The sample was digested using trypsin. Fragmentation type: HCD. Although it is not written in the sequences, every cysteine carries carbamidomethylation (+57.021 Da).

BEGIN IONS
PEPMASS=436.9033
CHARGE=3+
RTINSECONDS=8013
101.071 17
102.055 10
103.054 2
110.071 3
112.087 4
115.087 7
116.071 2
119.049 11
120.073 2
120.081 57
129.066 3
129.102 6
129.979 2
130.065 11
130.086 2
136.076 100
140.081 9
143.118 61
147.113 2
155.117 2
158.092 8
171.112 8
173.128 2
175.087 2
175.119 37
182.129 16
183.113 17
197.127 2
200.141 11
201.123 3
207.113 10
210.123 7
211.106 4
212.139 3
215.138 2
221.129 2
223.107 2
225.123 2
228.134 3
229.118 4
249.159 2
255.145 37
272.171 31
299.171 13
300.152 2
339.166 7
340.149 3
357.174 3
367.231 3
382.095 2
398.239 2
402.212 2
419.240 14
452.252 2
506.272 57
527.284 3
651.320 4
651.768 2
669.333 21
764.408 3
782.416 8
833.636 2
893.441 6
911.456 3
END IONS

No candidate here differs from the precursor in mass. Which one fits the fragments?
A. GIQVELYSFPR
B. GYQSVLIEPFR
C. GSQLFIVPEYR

A = GIQVELYSFPR. Matched b and y fragment ions: 12 for A, 3 for B and 1 for C.

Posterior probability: 99%
Annotated peaks:
101.071 → immonium Q
102.055 → immonium E
112.087 → immonium R-NH3
120.081 → immonium F
136.076 → immonium Y
143.118 → a2+
158.092 → y1-NH3+
171.112 → b2+
175.119 → y1+
200.141 → QV-CO internal
201.123 → VE-CO internal
210.123 → y3++
211.106 → VE-H2O internal
228.134 → QV internal
229.118 → VE internal
255.145 → y2-NH3+
272.171 → y2+
299.171 → b3+
339.166 → QVE-H2O internal
357.174 → QVE internal
398.239 → b4+
402.212 → y3-NH3+
419.240 → y3+
506.272 → y4+
527.284 → b5+
651.320 → y5-H2O+
669.333 → y5+
764.408 → y6-H2O+
782.416 → y6+
911.456 → y7+